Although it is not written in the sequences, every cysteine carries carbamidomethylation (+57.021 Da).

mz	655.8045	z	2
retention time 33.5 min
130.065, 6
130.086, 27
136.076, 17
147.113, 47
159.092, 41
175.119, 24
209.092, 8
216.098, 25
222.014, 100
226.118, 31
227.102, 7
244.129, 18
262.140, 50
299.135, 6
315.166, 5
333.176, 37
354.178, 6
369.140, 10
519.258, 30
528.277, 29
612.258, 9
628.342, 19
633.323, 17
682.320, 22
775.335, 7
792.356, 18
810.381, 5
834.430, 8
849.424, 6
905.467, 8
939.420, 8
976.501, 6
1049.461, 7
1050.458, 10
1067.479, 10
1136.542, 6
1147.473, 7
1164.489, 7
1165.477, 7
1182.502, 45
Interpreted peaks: 147.113 is y1+ +K; 262.140 is y2+ +D; 333.176 is y3+ +A; 519.258 is y4+ +W; 682.320 is y5+ +Y; 810.381 is y6+ +Q; 939.420 is y7+ +E; 1067.479 is y8+ +Q; 1182.502 is y9+ +D; 244.129 is b2+ +KD; 792.356 is b6+; 1049.461 is b8+ +WA; 1164.489 is b9+ +D; 130.086 is y1-NH3+; 315.166 is y3-H2O+; 1050.458 is y8-NH3+; 1165.477 is y9-NH3+; 226.118 is b2-H2O+; 227.102 is b2-NH3+; 354.178 is b3-H2O+; 612.258 is b5-NH3+; 775.335 is b6-NH3+; 1147.473 is b9-NH3+; 136.076 is imm(Y); 159.092 is imm(W)
Interpretation: KDQEQYWADK [99%]
PTMs: none | Elemental formula: C58H83N15O20 | Error: +0.4 ppm | Explained intensity: 63% | Protein: ABC transporter G family member 36 (KK1_000322, A0A151SHB4) | Species: Cajanus cajan | Observed mass: 1309.594 Da | Order not fixed by the main ion series: none

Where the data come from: Sample organism: Cajanus cajan. Conditions of this sample: material: leaf. The protease here was trypsin. Source instrument: Q Exactive HF.